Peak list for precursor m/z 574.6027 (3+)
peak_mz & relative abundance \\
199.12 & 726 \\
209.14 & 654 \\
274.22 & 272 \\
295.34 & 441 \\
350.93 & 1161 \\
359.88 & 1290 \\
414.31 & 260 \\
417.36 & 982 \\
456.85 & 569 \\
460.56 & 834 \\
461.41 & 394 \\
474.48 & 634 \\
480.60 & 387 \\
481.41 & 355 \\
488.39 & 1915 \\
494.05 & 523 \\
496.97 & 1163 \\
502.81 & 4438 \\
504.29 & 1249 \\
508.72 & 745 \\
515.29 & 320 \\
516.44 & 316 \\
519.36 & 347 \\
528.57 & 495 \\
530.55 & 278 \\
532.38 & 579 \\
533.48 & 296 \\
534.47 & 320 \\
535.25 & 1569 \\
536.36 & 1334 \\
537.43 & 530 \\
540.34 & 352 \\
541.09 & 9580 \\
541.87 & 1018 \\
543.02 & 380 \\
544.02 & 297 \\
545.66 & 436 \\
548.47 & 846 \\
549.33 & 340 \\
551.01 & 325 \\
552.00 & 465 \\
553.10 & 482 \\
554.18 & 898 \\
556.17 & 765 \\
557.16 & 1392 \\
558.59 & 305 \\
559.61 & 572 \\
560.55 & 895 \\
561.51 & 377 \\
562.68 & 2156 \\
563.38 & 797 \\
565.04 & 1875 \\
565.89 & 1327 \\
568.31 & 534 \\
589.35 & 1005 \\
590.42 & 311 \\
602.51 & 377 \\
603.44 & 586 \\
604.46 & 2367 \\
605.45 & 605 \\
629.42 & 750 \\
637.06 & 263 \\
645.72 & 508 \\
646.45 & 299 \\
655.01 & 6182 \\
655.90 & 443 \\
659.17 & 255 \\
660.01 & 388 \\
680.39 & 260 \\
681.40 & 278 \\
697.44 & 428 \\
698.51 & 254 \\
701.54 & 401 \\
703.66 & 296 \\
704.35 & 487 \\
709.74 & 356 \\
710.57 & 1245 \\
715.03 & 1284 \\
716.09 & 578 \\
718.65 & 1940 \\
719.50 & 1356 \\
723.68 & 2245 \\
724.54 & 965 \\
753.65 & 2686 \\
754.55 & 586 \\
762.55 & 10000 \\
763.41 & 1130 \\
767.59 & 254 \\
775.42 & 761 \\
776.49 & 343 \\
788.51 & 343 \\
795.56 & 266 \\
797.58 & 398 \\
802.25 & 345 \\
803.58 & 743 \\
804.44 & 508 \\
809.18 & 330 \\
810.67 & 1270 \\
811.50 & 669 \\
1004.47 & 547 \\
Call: TPSQTSLSSDEGDGGRK
Posterior probability: 99%
Formula: C67H112N22O31
Error: -0.1 ppm
Cleavages seen: 11 of 16
Observed mass: 1720.786 Da
Order not fixed by the main ion series: E11-G14, G15-K17
Marked peaks: 359.88 is y3 | 417.36 is y8++ | 460.56 is y9++ | 496.97 is b5-H2O | 502.81 is b10++ | 504.29 is y10++ | 541.09 is y16+++ | 560.55 is y11++ | 604.46 is y12++ | 655.01 is y13++ | 715.03 is b7 | 716.09 is b7 iso1 | 718.65 is y14++ | 762.55 is y15++ | 810.67 is y16++

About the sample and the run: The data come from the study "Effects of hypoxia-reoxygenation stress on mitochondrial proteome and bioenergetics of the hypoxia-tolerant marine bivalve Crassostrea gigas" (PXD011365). Sample organism: Magallana gigas. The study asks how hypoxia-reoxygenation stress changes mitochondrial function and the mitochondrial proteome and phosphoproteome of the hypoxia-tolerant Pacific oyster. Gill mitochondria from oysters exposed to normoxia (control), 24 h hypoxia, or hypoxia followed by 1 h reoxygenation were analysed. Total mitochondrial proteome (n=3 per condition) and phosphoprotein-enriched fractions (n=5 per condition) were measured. Experimental condition: material: gill mitochondria; extract: phosphoprotein-enriched mitochondrial proteins. Proteins were digested with trypsin. Expect fragment mass errors of up to 0.5 m/z.